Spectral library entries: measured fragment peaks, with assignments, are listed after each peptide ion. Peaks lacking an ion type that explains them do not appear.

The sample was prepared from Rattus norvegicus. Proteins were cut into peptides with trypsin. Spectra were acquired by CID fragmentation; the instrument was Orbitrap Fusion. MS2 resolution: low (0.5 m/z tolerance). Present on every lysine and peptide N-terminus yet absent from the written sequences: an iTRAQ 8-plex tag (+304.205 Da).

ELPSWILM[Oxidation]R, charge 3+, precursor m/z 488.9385
322.2 <1263> [y2]
434.2 <2036> [b1]
435.3 <4492> [y3]
459.3 <1461> [b5++]
483.0 <10000> [precursor-H2O+++]
515.8 <2476> [b6++]
547.4 <4629> [b2]
ID confidence: 0.98